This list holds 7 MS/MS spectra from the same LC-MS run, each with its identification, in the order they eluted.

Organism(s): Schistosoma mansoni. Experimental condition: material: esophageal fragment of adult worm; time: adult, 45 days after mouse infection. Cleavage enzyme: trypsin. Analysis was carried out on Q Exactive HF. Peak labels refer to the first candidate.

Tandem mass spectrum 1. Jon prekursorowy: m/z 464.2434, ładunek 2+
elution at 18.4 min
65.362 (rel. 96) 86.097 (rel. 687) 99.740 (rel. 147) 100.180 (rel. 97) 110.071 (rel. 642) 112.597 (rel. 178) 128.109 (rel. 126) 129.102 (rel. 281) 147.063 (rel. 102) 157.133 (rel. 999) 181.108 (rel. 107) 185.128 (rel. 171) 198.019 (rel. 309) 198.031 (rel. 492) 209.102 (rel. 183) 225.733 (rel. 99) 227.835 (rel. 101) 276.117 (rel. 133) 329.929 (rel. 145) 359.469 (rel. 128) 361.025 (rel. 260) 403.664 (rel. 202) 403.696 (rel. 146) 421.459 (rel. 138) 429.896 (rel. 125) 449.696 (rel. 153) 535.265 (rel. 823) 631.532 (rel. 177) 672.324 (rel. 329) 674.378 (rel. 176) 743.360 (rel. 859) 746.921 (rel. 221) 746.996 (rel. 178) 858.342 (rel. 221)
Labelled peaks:
* 535.27 = y4
* 672.32 = y5 +H
* 743.36 = y6 +A
* 185.13 = b2 +AI
* 157.13 = a2
* 181.11 = internal AH-28
* 209.10 = internal AH
* 86.10 = imm L/I
* 110.07 = imm H
Interpretation: AIAHTQMR
Probability: 90%
Elemental formula: C38H66N14O11S; Explained intensity: 52%; Residues the ladder does not order: A1-I2, T5-R8

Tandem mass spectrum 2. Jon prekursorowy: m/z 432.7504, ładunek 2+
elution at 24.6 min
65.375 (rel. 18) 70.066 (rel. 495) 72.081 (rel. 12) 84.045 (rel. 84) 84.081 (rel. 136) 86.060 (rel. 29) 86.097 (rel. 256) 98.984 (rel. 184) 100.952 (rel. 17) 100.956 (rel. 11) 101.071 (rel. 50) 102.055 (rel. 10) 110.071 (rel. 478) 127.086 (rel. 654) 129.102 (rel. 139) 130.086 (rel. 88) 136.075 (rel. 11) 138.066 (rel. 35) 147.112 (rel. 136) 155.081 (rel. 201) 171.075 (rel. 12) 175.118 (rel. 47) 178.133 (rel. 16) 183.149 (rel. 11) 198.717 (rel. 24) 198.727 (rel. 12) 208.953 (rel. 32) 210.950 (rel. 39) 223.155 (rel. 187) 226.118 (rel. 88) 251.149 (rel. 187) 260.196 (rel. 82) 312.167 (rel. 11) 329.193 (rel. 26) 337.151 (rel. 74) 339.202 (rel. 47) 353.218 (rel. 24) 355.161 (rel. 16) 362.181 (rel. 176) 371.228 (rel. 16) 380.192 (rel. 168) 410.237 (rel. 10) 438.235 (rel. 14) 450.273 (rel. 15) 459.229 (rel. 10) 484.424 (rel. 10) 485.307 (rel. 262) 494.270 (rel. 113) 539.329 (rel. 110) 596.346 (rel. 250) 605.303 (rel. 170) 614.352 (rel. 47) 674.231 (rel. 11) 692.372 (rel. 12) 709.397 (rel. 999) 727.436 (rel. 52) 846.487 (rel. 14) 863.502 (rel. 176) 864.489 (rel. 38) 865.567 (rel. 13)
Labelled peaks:
* 147.11 = y1 +K
* 260.20 = y2 +L
* 485.31 = y4 +PQ
* 614.35 = y5 +E
* 727.44 = y6 +L
* 251.15 = b2 +HL
* 380.19 = b3 +E
* 605.30 = b5 +PQ
* 129.10 = y1-18
* 130.09 = y1-17
* 371.23 = y3-17
* 362.18 = b3-18
* 223.16 = a2
* 864.49 = precursor
* 226.12 = internal PQ
* 337.15 = internal EPQ-18
* 339.20 = internal PQL
* 355.16 = internal EPQ
* 70.07 = imm P
* 84.05 = imm E-18
* 84.08 = imm K-17
* 86.10 = imm L/I
* 101.07 = imm Q
* 102.06 = imm E
* 110.07 = imm H
Interpretation: HLEPQLK
Probability: 99%
Elemental formula: C39H65N11O11; Explained intensity: 52%; Residues the ladder does not order: P4-Q5

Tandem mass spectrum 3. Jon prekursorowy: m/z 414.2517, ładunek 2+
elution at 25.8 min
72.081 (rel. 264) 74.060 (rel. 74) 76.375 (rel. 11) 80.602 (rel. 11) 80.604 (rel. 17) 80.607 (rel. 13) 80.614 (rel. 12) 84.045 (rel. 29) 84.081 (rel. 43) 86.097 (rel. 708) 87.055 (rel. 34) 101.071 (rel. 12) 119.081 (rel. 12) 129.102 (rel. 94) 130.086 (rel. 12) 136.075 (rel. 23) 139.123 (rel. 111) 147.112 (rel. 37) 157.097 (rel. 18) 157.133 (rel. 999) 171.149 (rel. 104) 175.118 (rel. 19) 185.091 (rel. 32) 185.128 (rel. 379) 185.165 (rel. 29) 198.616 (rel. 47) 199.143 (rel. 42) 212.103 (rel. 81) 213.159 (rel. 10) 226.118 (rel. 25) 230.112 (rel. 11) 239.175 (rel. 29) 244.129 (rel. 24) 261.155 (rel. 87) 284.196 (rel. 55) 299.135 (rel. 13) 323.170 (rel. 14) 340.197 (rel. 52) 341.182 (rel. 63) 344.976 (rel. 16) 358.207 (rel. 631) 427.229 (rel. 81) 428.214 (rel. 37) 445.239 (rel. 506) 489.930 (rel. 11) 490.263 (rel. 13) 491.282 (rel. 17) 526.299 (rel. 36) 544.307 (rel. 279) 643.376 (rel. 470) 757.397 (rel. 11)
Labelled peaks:
* 147.11 = y1 +K
* 261.16 = y2 +N
* 358.21 = y3 +P
* 445.24 = y4 +S
* 544.31 = y5 +V
* 643.38 = y6 +V
* 185.13 = b2 +AI
* 284.20 = b3 +V
* 129.10 = y1-18
* 130.09 = y1-17
* 244.13 = y2-17
* 340.20 = y3-18
* 341.18 = y3-17
* 427.23 = y4-18
* 428.21 = y4-17
* 526.30 = y5-18
* 157.13 = a2
* 157.10 = internal SP-28
* 171.15 = internal VV-28
* 185.09 = internal SP
* 185.17 = internal IV-28
* 199.14 = internal VV
* 212.10 = internal PN
* 213.16 = internal IV
* 299.14 = internal SPN
* 72.08 = imm V
* 84.08 = imm K-17
* 86.10 = imm L/I
* 87.06 = imm N
Interpretation: AIVVSPNK
Probability: 99%
Elemental formula: C37H66N10O11; Explained intensity: 91%; Residues the ladder does not order: A1-I2

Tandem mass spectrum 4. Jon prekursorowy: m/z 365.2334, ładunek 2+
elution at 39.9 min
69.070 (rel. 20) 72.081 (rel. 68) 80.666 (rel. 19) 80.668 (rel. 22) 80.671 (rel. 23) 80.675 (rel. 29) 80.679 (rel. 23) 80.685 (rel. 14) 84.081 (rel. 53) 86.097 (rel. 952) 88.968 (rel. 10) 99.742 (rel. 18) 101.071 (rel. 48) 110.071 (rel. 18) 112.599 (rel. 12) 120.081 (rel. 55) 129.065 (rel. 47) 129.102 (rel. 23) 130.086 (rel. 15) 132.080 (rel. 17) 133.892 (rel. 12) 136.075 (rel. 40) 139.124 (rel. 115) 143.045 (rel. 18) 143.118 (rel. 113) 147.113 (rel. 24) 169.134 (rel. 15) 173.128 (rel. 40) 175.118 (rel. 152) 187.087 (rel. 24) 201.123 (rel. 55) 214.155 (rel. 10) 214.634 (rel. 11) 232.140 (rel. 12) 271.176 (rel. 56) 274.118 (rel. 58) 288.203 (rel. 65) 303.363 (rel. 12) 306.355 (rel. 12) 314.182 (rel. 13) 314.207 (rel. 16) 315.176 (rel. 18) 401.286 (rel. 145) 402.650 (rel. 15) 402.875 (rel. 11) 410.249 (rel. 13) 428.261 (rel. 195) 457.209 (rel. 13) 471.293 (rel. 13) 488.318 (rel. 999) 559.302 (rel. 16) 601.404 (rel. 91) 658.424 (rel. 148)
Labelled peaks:
* 175.12 = y1 +R
* 288.20 = y2 +I
* 401.29 = y3 +L
* 488.32 = y4 +S
* 601.40 = y5 +I
* 658.42 = y6 +G
* 129.07 = b2 +AG
* 271.18 = y2-17
* 471.29 = y4-17
* 101.07 = a2
* 214.16 = a3
* 173.13 = internal IS-28
* 201.12 = internal IS
* 314.21 = internal ISL
* 86.10 = imm L/I
Interpretation: AGISLIR
Probability: 95%
Elemental formula: C32H60N10O9; Explained intensity: 70%; Residues the ladder does not order: none

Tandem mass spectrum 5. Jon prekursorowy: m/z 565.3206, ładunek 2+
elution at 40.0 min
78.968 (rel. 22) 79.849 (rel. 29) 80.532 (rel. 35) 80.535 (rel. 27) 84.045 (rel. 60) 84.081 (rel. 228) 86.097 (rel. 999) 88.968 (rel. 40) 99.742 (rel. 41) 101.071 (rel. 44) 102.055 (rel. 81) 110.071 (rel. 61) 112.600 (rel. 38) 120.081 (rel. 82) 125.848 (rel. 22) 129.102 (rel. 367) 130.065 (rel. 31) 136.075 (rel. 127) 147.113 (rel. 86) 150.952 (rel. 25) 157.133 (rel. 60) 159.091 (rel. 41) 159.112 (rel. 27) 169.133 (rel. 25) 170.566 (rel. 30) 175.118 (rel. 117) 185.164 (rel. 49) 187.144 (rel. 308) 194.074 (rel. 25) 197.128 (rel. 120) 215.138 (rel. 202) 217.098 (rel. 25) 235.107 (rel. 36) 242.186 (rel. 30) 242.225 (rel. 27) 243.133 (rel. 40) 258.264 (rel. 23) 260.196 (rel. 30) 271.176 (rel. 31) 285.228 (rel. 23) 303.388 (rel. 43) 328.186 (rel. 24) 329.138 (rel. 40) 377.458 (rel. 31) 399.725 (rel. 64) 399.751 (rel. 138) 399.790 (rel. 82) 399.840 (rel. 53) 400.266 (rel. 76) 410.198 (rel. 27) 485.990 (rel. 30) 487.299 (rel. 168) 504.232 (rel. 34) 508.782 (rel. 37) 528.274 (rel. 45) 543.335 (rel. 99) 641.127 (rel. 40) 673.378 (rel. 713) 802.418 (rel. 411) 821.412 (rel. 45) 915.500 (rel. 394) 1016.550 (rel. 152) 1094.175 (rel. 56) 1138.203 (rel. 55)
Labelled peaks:
* 175.12 = y1 +R
* 400.27 = y3 +KP
* 487.30 = y4 +S
* 673.38 = y5 +W
* 802.42 = y6 +E
* 915.50 = y7 +L
* 1016.55 = y8 +T
* 508.78 = y8(2+)
* 215.14 = b2 +IT
* 328.19 = y5-18(2+)
* 197.13 = b2-18
* 187.14 = a2
* 243.13 = internal LE
* 84.05 = imm E-18
* 84.08 = imm K-17
* 86.10 = imm L/I
* 102.06 = imm E
* 159.09 = imm W
Interpretation: ITLEWSKPR
Probability: 99%
Elemental formula: C52H84N14O14; Explained intensity: 64%; Residues the ladder does not order: K7-P8

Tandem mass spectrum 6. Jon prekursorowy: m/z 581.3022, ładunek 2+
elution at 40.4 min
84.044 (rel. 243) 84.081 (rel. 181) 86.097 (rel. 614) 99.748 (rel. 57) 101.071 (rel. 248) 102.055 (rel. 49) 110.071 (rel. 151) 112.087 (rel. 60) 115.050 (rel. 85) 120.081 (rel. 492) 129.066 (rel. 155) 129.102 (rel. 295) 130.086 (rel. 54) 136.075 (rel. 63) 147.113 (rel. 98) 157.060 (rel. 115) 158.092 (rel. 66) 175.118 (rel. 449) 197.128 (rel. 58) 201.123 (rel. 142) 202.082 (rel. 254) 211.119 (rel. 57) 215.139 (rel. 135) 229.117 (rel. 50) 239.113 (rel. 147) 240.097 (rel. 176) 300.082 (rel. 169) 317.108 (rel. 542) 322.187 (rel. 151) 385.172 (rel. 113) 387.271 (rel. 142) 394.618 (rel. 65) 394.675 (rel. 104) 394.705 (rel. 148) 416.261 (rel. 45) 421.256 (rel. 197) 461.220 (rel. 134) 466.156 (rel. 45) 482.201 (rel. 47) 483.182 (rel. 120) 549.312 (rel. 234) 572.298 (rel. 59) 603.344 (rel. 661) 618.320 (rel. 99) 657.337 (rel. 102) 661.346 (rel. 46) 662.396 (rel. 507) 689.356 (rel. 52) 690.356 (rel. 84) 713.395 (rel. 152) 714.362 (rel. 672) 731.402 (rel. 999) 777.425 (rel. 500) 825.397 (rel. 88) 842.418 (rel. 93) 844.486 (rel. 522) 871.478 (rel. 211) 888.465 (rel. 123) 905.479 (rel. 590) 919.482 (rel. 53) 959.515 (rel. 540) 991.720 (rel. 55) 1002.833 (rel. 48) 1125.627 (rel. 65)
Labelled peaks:
* 175.12 = y1 +R
* 322.19 = y2 +F
* 421.26 = y3 +V
* 549.31 = y4 +Q
* 662.40 = y5 +L
* 777.43 = y6 +D
* 905.48 = y7 +Q
* 158.09 = y1-17
* 239.11 = b2-18
* 240.10 = b2-17
* 482.20 = b4-18
* 483.18 = b4-17
* 101.07 = a1
* 572.30 = precursor-18(2+)
* 84.04 = imm Q-17
* 86.10 = imm L/I
* 112.09 = imm R-17
* 120.08 = imm F
Interpretation: QQQDLQVFR
Probability: 99%
Elemental formula: C50H80N16O16; Explained intensity: 37%; Residues the ladder does not order: none

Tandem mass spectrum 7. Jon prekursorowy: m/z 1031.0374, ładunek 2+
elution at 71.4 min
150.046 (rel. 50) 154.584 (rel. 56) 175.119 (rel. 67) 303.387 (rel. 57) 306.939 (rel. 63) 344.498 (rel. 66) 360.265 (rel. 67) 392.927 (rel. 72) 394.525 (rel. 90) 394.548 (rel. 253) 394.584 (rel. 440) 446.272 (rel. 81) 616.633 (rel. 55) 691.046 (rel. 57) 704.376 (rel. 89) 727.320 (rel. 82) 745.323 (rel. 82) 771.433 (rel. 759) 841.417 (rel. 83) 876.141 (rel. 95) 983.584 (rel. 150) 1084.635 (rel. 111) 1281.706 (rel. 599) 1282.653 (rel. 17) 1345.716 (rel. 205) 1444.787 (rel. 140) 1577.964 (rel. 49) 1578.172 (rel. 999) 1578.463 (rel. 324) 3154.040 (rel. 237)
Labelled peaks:
* 175.12 = y1 +R
* 446.27 = y4 +SLA
* 771.43 = y7 +PEV
* 983.58 = y9 +LV
* 1084.64 = y10 +T
* 1345.72 = y12 +NM[+15.9949]
* 1444.79 = y13 +V
* 1281.71 = y12-64
Interpretation: AM[+15.9949]GLDIVNM[+15.9949]TLVPEVSLAR
Probability: 90%
Elemental formula: C88H153N23O29S2; Explained intensity: 38%; Residues the ladder does not order: A1-I6, N8-M9, L11-V12, P13-V15, S16-A18